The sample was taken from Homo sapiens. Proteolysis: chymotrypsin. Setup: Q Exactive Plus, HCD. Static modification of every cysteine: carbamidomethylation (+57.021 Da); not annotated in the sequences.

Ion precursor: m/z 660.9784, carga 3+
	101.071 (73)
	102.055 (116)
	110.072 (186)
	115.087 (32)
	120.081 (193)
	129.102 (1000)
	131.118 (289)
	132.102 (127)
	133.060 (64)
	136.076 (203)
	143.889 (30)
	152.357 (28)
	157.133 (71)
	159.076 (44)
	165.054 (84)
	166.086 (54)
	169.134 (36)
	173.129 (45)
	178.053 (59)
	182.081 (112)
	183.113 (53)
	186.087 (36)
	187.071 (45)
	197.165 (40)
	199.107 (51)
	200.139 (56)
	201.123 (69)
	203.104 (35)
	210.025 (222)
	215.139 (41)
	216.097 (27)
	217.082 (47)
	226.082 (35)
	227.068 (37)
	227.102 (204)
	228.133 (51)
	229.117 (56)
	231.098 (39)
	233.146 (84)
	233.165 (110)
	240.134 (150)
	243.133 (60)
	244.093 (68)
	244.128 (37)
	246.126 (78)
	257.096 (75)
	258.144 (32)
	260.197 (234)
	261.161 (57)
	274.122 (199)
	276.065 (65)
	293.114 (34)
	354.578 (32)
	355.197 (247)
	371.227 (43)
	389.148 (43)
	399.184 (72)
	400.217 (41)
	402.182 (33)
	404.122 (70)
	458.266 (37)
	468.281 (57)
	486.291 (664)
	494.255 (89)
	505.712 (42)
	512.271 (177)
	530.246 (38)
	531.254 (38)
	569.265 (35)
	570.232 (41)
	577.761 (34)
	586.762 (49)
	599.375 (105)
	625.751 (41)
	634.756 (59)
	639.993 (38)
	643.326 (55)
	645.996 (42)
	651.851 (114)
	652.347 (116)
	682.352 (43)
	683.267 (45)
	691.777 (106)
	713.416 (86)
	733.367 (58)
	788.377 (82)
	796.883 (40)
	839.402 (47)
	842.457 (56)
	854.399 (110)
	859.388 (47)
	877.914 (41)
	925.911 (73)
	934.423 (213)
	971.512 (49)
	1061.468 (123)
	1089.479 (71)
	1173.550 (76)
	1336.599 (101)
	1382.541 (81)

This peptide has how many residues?
Residue count: 16.

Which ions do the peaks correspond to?
101.071  Imm-Q
102.055  Imm-E
132.102  y1
136.076  Imm-Y
246.126  a2
260.197  y2
274.122  b2
355.197  internal PEK
371.227  y3-H2O
389.148  b3
404.122  internal CDQ
468.281  y4-H2O
486.291  y4
505.712  b8^2
570.232  b9^2
599.375  y5
625.751  b10-H2O^2
634.756  b10^2
683.267  b11-NH3^2
691.777  b11^2
713.416  y6
788.377  y13-NH3^2
796.883  y13^2
842.457  y7
854.399  y14^2
925.911  y15-NH3^2
934.423  y15^2
971.512  y8
1173.550  y10
1382.541  b11

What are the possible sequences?
LCDQKYSDEENLPEKL, confident, 99%

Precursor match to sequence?
Compared with the calculated m/z (660.9788), the error amounts to -0.6 ppm.